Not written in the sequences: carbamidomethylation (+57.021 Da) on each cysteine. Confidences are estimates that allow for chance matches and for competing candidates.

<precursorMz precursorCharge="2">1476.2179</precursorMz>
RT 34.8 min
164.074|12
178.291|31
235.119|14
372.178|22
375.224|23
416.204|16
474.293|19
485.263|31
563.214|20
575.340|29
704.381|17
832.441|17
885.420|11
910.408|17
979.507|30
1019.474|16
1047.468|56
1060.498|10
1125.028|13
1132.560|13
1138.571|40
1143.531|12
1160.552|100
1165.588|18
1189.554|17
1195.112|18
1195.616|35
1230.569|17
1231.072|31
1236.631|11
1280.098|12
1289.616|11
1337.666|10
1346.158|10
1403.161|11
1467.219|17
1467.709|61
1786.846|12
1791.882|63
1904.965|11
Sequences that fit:
  CSLSDIPHHIPEEVTAWFQETVLDK - very strong
Matched intensity: 86%
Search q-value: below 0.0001
Observed mass: 2950.421 Da
Stretches of unproven order: C1-D5, P7-H8, P11-V14, L23-D24
Explained peaks: int(PH) (235.119), int(PHH) (372.178), y3 (375.224), y4 (474.293), int(IPHH) (485.263), b5 (563.214), y5 (575.340), y6 (704.381), y7 (832.441), b8 (910.408), y8 (979.507), a9 (1019.474), b9 (1047.468), b18++ (1060.498), a10 (1132.560), y19++ (1138.571), b10 (1160.552), y9 (1165.588), y20++ (1195.112), y20++ iso1 (1195.616), b21-H2O++ (1230.569), b21-H2O++ iso1 (1231.072), y10 (1236.631), b22-H2O++ (1280.098), y11 (1337.666), b24++ (1403.161), parent-H2O++ (1467.219), parent-NH3++ (1467.709), b16 (1786.846), y15 (1791.882), y16 (1904.965)

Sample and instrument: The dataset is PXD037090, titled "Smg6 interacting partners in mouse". The sample analysed here came from Mus musculus. Sample details: material: chromatoid body from testis; genotype: Smg6 germ-cell conditional knockout (Ngn3-Cre); extract: DDX4 immunoprecipitation (chromatoid body isolation). Proteins were digested with trypsin. The spectra come from LTQ Orbitrap Elite, and fragmentation was by HCD.